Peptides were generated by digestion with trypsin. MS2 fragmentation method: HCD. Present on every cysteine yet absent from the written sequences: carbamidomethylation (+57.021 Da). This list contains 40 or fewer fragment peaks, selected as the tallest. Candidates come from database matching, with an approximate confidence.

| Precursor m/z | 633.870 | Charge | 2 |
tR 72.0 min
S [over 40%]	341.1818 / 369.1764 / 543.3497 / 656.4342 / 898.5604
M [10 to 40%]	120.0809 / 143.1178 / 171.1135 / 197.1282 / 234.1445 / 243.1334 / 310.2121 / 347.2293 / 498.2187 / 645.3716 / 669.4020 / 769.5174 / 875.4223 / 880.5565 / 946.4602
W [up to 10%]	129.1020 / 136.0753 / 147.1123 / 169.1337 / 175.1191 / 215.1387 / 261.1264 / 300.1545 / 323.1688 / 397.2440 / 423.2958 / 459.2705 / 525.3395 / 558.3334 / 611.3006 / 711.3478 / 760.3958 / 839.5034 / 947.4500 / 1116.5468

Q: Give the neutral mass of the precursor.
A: In daltons, 1265.725, from (m/z − 1.00728) × 2.

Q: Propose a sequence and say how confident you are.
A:
* (-17.03)-QSGIEIIPVLSK, probability 99%

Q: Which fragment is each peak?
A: y1 147.1123 | y2 234.1445 | y3 347.2293 | y5 543.3497 | y6 656.4342 | y7 769.5174 | y8 898.5604 | b4 369.1764 | b5 498.2187 | b6 611.3006 | y1-H2O 129.1020 | y5-H2O 525.3395 | y8-H2O 880.5565 | a4 341.1818 | GI-CO internal 143.1178 | PV-CO internal 169.1337 | GI internal 171.1135 | PV internal 197.1282 | IE-CO internal 215.1387 | IE internal 243.1334 | GIE internal 300.1545 | IPV internal 310.2121 | PVLS internal 397.2440 | IIPV internal 423.2958
Probably co-isolated: LM(+15.99)LPVVIGLADDSVANVR/3 at m/z 633.35, with y1 175.1191 | b2 261.1264 | y4 459.2705 | y5 558.3334 | y6 645.3716 | b6 669.4020 | y7 760.3958 | b8 839.5034 | y8 875.4223 | y9 946.4602